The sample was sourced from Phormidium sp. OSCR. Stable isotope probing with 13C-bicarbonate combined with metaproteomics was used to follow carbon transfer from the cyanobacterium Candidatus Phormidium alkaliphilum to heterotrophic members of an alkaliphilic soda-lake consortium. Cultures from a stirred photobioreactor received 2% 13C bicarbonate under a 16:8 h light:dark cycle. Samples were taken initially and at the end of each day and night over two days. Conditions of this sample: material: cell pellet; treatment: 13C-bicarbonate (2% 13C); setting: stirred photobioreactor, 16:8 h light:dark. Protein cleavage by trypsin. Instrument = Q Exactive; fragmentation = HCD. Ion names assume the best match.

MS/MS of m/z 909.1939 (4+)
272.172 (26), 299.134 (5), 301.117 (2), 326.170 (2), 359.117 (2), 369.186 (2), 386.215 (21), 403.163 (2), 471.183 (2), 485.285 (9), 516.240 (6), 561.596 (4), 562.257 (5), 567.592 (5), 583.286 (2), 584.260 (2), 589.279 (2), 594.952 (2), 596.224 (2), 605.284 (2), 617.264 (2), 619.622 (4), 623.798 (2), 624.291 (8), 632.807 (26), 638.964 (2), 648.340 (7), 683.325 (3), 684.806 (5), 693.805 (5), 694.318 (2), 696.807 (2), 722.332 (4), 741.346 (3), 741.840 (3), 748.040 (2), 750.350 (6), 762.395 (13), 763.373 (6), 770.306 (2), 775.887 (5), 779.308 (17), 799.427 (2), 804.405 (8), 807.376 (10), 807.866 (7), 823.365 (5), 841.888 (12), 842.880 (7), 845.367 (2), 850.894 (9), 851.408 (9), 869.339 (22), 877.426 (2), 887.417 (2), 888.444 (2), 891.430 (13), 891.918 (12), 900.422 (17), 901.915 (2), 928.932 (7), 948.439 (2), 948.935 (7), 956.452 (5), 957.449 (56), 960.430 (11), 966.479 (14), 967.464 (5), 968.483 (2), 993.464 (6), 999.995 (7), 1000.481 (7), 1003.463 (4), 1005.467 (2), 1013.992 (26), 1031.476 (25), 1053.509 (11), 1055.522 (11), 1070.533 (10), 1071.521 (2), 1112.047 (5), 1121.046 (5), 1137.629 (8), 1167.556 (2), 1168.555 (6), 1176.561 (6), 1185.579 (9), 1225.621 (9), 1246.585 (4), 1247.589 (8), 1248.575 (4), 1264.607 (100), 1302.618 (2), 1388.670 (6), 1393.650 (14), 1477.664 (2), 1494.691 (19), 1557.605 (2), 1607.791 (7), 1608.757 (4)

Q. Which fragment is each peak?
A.
272.172 y2+
386.215 y3+
485.285 y4+
648.340 y5+
762.395 y6+
966.479 y8+
1053.509 y9+
1167.556 y10+
1264.607 y11+
632.807 y11++
1393.650 y12+
1494.691 y13+
1607.791 y14+
804.405 y14++
722.332 b6+
823.365 b7+
960.430 b8+
1031.476 b9+
516.240 b9++
693.805 b13++
750.350 b14++
807.376 b15++
850.894 b16++
567.592 b16+++
900.422 b17++
928.932 b18++
619.622 b18+++
957.449 b19++
1013.992 b20++
1070.533 b21++
1121.046 b22++
1185.579 b23++
369.186 y3-NH3+
1246.585 y11-H2O+
1247.589 y11-NH3+
623.798 y11-H2O++
624.291 y11-NH3++
1477.664 y13-NH3+
684.806 b13-H2O++
741.346 b14-H2O++
741.840 b14-NH3++
841.888 b16-H2O++
891.430 b17-H2O++
891.918 b17-NH3++
948.439 b19-H2O++
948.935 b19-NH3++
1005.467 b20-NH3++
1112.047 b22-H2O++
1176.561 b23-H2O++
299.134 internal PNS
583.286 internal PNGSIN
617.264 internal PNSGFN

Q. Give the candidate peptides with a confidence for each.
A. RAAEYMTHAPNGSINSVGGIITEPNSGFNYVNPR
Assignment confidence: confident

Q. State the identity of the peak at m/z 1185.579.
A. m/z: 1185.579 | Ion: b23++ | Description: the first 23 residues (RAAEYMTHAPNGSINSVGGIITE), charge 2+

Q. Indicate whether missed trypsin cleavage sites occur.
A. Cleavage did not occur after R1; the total is 1.